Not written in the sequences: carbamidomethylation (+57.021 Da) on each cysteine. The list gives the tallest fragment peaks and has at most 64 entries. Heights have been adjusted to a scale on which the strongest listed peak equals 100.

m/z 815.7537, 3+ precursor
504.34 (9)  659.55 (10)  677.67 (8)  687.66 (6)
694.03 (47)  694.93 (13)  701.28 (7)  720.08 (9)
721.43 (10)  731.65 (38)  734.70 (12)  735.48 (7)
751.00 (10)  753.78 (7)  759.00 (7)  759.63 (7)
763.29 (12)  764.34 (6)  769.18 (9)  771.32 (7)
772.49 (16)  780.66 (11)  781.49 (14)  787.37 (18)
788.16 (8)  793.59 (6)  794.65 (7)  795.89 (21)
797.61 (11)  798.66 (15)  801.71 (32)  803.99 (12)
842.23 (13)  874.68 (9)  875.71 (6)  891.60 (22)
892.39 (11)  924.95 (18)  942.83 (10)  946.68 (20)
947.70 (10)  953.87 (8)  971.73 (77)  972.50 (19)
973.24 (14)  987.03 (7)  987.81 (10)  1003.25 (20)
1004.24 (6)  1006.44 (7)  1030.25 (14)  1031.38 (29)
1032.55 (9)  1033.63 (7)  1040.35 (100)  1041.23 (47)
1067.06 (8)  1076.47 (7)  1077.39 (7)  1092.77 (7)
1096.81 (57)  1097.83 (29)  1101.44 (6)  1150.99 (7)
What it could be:
  (+26)-NIIHGSDSLESAEREINIFFK | 75%
Precursor neutral mass: 2444.239 Da
Fragment assignments:
504.34: b4
677.67: y11 2+
694.03: y18 3+
731.65: y19 3+
763.29: b7
781.49: y6
798.66: y13 2+
842.23: y14 2+
942.83: y16 2+
946.68: b17 2+
971.73: y17 2+
1003.25: b18 2+
1040.35: y18 2+
1076.47: b19 2+
1096.81: y19 2+

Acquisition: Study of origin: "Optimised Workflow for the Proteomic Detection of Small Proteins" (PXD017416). Sample species: Bacillus subtilis subsp. subtilis str. 168. The protein sample was treated with trypsin for digestion. The peptide ions were fragmented by CID. Expect fragment mass errors of up to 0.5 m/z.